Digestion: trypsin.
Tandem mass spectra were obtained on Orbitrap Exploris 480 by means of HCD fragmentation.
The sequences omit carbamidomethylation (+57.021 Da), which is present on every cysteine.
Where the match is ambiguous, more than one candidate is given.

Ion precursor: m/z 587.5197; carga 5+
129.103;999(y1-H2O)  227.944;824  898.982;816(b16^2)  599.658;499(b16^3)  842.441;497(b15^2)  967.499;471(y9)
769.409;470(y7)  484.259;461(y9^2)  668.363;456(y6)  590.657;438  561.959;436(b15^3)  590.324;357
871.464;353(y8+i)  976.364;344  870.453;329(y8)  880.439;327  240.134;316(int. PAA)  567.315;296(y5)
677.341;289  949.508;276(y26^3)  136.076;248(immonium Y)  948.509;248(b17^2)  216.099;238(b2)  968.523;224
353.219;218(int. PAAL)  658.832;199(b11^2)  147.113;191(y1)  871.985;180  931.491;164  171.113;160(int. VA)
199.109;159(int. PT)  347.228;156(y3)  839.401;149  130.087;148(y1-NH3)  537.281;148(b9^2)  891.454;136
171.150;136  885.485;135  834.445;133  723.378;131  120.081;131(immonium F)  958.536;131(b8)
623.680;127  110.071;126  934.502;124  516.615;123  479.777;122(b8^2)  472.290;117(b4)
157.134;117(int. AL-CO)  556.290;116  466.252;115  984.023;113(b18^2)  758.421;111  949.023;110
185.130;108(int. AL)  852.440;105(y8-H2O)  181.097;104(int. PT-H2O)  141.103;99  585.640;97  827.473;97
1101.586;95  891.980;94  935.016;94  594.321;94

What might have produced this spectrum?
SQKKPEFLDNEKPAALVAPTTTGYTVK, probability 99%

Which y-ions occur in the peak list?
y1, y3, y5, y6, y7, y8, y9 and y26.

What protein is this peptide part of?
Calcyclin-binding protein (GW7_21560, G5ARS2, Heterocephalus glaber), residues 98 to 124; the same sequence is also encoded elsewhere (other genes: 1).

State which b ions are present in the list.
b2, b4, b8, b9, b11, b15, b16, b17 and b18.

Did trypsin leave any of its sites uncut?
Uncut after K3; total 1.